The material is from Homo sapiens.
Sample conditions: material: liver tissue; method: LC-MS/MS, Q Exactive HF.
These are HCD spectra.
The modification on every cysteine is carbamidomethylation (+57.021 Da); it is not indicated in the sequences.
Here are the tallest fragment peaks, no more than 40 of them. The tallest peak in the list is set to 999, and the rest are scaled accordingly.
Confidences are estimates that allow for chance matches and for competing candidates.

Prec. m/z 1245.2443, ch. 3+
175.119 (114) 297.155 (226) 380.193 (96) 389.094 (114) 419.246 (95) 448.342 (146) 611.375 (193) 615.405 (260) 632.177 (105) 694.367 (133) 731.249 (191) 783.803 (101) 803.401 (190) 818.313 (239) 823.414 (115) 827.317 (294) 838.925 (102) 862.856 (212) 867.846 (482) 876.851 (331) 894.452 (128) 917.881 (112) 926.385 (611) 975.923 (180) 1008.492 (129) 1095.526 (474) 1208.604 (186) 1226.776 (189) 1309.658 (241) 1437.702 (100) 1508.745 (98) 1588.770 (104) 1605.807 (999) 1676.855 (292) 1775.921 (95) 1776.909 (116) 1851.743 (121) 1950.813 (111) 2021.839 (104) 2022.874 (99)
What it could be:
  [+42.0106]-CNMENVDAMGVHTGDSVVVAPAQTLSNAEFQMLR (90%)
Molecular formula: C155H249N45O54S4
Precursor mass error: +2.8 ppm
Intensity explained: 48%
Bond coverage: 14 of 33
Protein: Carbamoyl-phosphate synthase [ammonia], mitochondrial (CPS1, P31327)
Location: 648-681
Observed mass: 3732.711 Da
Residues whose order the peaks leave open: C1-V18, F30-Q31, M32-L33
Peak labels: 1605.807: y14, 1095.526: y9, 1676.855: y15, 1309.658: y11, 297.155: internal PAQ, 803.401: y14++, 1208.604: y10, 694.367: y5, 1008.492: y8, 894.452: y7, 1776.909: y16 isotope, 823.414: y6, 175.119: y1, 1588.770: y14-NH3, 838.925: y15++, 1437.702: y12, 1508.745: y13, 419.246: y3, 1775.921: y16